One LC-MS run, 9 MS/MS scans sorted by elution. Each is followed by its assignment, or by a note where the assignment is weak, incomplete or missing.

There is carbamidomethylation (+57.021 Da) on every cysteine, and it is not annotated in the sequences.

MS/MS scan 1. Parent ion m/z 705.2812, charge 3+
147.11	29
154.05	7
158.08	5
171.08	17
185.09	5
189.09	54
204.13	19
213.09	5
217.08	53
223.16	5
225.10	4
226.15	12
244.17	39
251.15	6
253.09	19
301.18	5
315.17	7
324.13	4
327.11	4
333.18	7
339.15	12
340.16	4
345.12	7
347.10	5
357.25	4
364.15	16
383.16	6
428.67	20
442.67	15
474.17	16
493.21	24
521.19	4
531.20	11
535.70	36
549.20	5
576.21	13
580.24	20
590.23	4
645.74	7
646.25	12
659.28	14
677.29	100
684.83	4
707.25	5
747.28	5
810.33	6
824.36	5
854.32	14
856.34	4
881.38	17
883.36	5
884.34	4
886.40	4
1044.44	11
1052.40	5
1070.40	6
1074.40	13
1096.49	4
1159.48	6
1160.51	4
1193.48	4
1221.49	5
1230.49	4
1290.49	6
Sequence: SEFMHDHADYGFPSCEGK
Assignment confidence: 0.99
Calculated mass: 2112.8306 Da
Peak identities:
- 677.29: y6
- 189.09: a2
- 217.08: b2
- 535.70: b9^2+
- 147.11: y1
- 493.21: y4
- 580.24: y5
- 204.13: y2
- 253.09: internal-HD
- 881.38: y8
- 364.15: b3
- 474.17: internal-PSCE
- 442.67: b7^2+
- 659.28: y6-H2O
- 339.15: y6^2+
- 1044.44: y9
- 645.74: b11^2+
- 345.12: internal-PSC
- 333.18: y3
- 315.17: y3-H2O
- 1290.49: b11
- 810.33: y14^2+
- 1070.40: b9
- 1159.48: y10
- 185.09: internal-PS
- 824.36: y7
- 1052.40: b9-H2O
- 747.28: b6
- 347.10: internal-CEG
- 884.34: b7
- 327.11: internal-PSC-H2O
- 225.10: internal-HD-CO
- 324.13: internal-DHA
- 856.34: a7

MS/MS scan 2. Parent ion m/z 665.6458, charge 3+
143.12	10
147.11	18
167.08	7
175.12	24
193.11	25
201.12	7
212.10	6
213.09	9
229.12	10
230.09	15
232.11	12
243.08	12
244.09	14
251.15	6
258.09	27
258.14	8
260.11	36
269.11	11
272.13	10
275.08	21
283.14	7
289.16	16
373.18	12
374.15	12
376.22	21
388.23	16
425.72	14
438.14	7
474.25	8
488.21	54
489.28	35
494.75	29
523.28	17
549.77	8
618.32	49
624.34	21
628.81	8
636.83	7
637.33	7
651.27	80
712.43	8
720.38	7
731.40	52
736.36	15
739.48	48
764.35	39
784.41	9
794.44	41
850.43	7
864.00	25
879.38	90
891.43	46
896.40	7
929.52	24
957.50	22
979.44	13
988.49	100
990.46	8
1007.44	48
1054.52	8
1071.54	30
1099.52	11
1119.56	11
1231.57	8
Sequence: RTDDYLDQPCLETVNR
Assignment confidence: 0.99
Calculated mass: 1993.9164 Da
Peak identities:
- 988.49: y8
- 879.38: b7
- 651.27: b5
- 488.21: b4
- 731.40: y6
- 618.32: y5
- 1007.44: b8
- 891.43: y7
- 764.35: b6
- 489.28: y4
- 494.75: y8^2+
- 258.09: internal-PC
- 175.12: y1
- 289.16: y2
- 388.23: y3
- 230.09: internal-PC-CO
- 736.36: a6
- 244.09: internal-DQ
- 979.44: a8
- 373.18: b3
- 1099.52: y9-NH3
- 229.12: internal-LD
- 272.13: y2-NH3
- 549.77: y9-H2O^2+
- 1231.57: y10
- 201.12: internal-TV

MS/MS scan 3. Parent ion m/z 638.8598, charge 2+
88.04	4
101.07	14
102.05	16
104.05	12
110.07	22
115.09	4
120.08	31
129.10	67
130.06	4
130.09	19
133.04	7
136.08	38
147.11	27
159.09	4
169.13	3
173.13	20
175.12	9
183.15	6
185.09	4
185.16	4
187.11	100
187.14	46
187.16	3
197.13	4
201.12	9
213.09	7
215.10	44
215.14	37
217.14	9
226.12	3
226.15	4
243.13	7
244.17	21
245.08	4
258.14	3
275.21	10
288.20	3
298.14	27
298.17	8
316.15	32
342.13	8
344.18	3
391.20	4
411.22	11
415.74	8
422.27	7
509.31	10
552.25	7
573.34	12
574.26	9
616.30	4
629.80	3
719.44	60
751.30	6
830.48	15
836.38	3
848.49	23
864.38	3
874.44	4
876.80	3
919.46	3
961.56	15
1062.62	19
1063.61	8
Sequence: DVTLEPLSFKK
Assignment confidence: 0.99
Calculated mass: 1275.7075 Da
Peak identities:
- 187.11: a2
- 129.10: y1-H2O
- 719.44: y6
- 187.14: internal-TL-CO
- 215.10: b2
- 215.14: internal-TL
- 316.15: b3
- 120.08: imm. F
- 298.14: b3-H2O
- 147.11: y1
- 848.49: y7
- 173.13: internal-VT-CO
- 130.09: y1-NH3
- 1062.62: y9
- 102.05: imm. E
- 830.48: y7-H2O
- 961.56: y8
- 573.34: internal-PLSFK
- 411.22: b4-H2O
- 509.31: y4
- 275.21: y2
- 201.12: internal-VT
- 298.17: internal-PLS
- 415.74: y7-H2O^2+
- 243.13: internal-LE
- 422.27: y3
- 88.04: a1
- 197.13: internal-TL-H2O
- 344.18: internal-TLE

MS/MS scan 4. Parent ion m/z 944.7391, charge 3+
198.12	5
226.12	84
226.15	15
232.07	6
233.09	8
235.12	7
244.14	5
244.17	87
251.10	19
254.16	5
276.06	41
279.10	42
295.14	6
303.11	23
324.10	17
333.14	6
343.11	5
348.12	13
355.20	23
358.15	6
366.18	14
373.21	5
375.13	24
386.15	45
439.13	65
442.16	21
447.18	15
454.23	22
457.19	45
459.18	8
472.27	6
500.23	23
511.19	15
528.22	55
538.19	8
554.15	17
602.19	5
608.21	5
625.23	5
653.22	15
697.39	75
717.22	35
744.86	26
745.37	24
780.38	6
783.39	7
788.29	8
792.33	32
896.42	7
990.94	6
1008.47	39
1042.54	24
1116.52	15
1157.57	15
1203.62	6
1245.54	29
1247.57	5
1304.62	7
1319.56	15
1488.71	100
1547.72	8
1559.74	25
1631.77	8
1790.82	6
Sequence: YDYCDVPQCAAPSFDCGKPQVEPK isolated at M+1
Assignment confidence: 0.90
Calculated mass: 2830.2037 Da
Peak identities:
- 1488.71: y13
- 244.17: y2
- 226.12: internal-PQ
- 697.39: y6
- 439.13: internal-DYC
- 528.22: internal-PQCAA
- 386.15: internal-PQC
- 457.19: internal-PQCA
- 279.10: b2
- 276.06: internal-CD
- 1008.47: y18^2+
- 717.22: b5
- 744.86: y13^2+
- 1559.74: y14
- 1042.54: y9
- 375.13: internal-CDV
- 355.20: y3-H2O
- 303.11: internal-CAA
- 454.23: internal-PQVE
- 442.16: b3
- 251.10: a2
- 324.10: internal-YC
- 554.15: internal-DYCD
- 447.18: internal-PSFD
- 1157.57: y10
- 226.15: y2-H2O
- 538.19: internal-YCDV
- 1304.62: y11
- 1790.82: y16
- 472.27: y4
- 232.07: internal-CA
- 780.38: y14^2+
- 602.19: b4
- 373.21: y3
- 198.12: internal-PQ-CO

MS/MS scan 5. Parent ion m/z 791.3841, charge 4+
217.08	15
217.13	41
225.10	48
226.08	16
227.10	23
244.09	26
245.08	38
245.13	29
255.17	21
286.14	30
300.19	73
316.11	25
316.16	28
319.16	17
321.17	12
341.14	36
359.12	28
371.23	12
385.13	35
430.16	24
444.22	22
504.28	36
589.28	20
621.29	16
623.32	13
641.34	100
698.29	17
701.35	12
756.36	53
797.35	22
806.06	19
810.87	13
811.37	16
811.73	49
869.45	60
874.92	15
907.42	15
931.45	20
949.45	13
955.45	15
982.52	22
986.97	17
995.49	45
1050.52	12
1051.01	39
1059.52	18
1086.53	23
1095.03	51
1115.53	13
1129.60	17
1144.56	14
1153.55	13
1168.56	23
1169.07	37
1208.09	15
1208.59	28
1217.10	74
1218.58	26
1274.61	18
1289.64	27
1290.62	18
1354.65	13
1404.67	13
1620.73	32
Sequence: SLVADENPFAQGALKSEDCFILDHGKDGK isolated at M+1
Assignment confidence: 0.90
Calculated mass: 3160.5135 Da
Peak identities:
- 641.34: y6
- 1217.10: y22^2+
- 300.19: b3
- 869.45: y8
- 756.36: y7
- 1095.03: y20^2+
- 811.73: y22^3+
- 995.49: y18^2+
- 217.13: internal-PF-CO
- 1051.01: y19-NH3^2+
- 245.08: internal-DE
- 1169.07: y21^2+ iso1
- 504.28: y5
- 341.14: internal-ENP
- 1620.73: y14
- 286.14: internal-VAD
- 245.13: internal-PF
- 1208.59: y22-NH3^2+
- 316.16: internal-PFA
- 359.12: internal-DEN
- 1289.64: y11
- 244.09: internal-EN
- 316.11: internal-ADE
- 430.16: internal-ADEN
- 1086.53: y20-NH3^2+
- 1168.56: y21^2+
- 444.22: internal-PFAQ
- 982.52: y9
- 931.45: y16^2+
- 1059.52: y19^2+
- 1129.60: y10
- 319.16: y3
- 986.97: y18-NH3^2+
- 226.08: internal-EN-H2O
- 811.37: y14^2+ iso1
- 217.08: internal-SE
- 1208.09: y22-H2O^2+
- 874.92: y15^2+
- 955.45: b9-H2O
- 1404.67: y12
- 810.87: y14^2+
- 623.32: y6-H2O
- 371.23: b4
- 1050.52: y19-H2O^2+
- 321.17: y6^2+

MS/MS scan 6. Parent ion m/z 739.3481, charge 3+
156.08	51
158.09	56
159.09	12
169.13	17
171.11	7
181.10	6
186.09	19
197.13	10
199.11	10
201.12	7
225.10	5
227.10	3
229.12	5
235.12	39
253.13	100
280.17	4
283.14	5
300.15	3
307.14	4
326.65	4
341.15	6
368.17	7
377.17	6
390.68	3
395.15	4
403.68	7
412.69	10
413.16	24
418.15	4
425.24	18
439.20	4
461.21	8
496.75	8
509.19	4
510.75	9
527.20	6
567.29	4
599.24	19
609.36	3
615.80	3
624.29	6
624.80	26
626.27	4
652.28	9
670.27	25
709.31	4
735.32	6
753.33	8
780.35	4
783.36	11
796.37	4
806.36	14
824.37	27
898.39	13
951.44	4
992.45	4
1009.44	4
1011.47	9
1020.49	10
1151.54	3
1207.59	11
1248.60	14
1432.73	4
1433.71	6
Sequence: NAPTVCGHTAPVLDIAWCPH
Assignment confidence: 0.98
Calculated mass: 2215.0303 Da
Peak identities:
- 253.13: y2
- 158.09: a2
- 156.08: y1
- 235.12: y2-H2O
- 670.27: y5
- 413.16: y3
- 599.24: y4
- 186.09: b2
- 425.24: internal-PVLD
- 169.13: internal-PV-CO
- 898.39: y7
- 159.09: imm. W
- 783.36: y6
- 1207.59: y10
- 199.11: internal-PT
- 197.13: internal-PV
- 652.28: internal-PTVCGH
- 1011.47: y8
- 201.12: internal-TV
- 171.11: internal-PT-CO
- 181.10: internal-PT-H2O
- 229.12: internal-LD
- 283.14: b3
- 395.15: y3-H2O
- 1009.44: b10
- 418.15: internal-AWC
- 300.15: internal-DIA
- 609.36: internal-PVLDIA

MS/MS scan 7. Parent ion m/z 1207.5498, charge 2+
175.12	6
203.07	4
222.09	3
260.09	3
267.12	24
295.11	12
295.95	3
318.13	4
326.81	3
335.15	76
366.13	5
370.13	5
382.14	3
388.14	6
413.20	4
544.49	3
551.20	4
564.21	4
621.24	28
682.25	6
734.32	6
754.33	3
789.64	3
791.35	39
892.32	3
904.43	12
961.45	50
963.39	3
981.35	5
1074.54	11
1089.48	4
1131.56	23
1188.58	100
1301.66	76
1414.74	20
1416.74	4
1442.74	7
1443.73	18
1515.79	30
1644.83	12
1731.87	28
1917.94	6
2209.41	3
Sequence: MYSDGQSETILGGLGLGLGGGDCR isolated at M+1
Assignment confidence: 0.70
Other possibilities: MYSDGQ[+0.9840]SETILGGLGLGLGGGDCR, probability 0.20
Peak identities under the best match:
- 1188.58: y13
- 1301.66: y14
- 335.15: y2
- 961.45: y10
- 791.35: y8
- 1515.79: y16
- 1731.87: y18
- 621.24: y6
- 267.12: a2
- 1131.56: y12
- 1414.74: y15
- 295.11: b2
- 904.43: y9
- 1644.83: y17
- 1074.54: y11
- 734.32: y7
- 175.12: y1
- 388.14: internal-SDGQ
- 682.25: b6
- 981.35: b9-H2O
- 564.21: y5
- 203.07: internal-SD
- 318.13: y2-NH3
- 382.14: b3
- 260.09: internal-SDG

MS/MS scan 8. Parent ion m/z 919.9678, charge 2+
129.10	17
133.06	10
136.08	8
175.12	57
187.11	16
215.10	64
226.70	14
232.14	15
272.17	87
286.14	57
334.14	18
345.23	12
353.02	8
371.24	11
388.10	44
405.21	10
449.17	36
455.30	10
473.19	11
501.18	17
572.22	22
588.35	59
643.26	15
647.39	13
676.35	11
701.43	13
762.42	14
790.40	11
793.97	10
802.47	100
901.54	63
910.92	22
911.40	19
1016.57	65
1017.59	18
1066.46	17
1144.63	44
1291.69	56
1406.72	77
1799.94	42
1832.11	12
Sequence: VDAFDFQDVTLGSVLGR
Assignment confidence: 0.99
Calculated mass: 1837.9210 Da
Peak identities:
- 802.47: y8
- 1406.72: y13
- 1016.57: y10
- 215.10: b2
- 901.54: y9
- 588.35: y6
- 286.14: b3
- 175.12: y1
- 1291.69: y12
- 1144.63: y11
- 449.17: internal-DAFD
- 334.14: internal-DAF
- 187.11: a2
- 232.14: y2
- 701.43: y7
- 345.23: y3

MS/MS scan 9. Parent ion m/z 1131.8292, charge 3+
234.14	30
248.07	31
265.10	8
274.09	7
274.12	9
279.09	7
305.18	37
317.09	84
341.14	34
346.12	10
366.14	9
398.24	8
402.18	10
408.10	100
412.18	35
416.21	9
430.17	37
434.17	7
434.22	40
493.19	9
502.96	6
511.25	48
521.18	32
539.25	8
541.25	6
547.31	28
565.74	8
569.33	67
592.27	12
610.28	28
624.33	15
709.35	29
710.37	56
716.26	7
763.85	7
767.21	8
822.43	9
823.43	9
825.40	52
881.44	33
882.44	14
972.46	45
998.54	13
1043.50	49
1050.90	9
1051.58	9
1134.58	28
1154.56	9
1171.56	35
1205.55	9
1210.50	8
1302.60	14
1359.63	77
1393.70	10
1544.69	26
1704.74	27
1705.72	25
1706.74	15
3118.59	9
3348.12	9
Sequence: SCCLPTPDQAVINTMCGQGMQAFDYLEASK isolated at M+1
Assignment confidence: 0.90
Calculated mass: 3391.4651 Da
Peak identities:
- 408.10: b3
- 1359.63: y12
- 710.37: y6
- 825.40: y7
- 1043.50: y9
- 511.25: internal-PDQAV
- 972.46: y8
- 434.22: y4
- 305.18: y3
- 1171.56: y10
- 412.18: internal-PDQA
- 341.14: internal-PDQ
- 521.18: b4
- 248.07: b2
- 234.14: y2
- 610.28: internal-PTPDQA
- 547.31: y5
- 1704.74: y15
- 1544.69: y14
- 624.33: internal-PDQAVI
- 1302.60: y11
- 346.12: internal-CGQ
- 274.12: internal-CL
- 416.21: y4-H2O
- 493.19: a4
- 398.24: internal-AVIN
- 539.25: internal-FDYL
- 763.85: y14-H2O^2+

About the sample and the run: Source species: Homo sapiens. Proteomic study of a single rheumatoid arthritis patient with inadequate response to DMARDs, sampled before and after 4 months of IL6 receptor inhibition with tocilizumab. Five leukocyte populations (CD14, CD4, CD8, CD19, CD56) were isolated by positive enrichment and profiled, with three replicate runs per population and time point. The sample: clinical group: rheumatoid arthritis; material: CD56+ NK cells; method: LC-MS/MS Q Exactive. The method of fragmentation was HCD.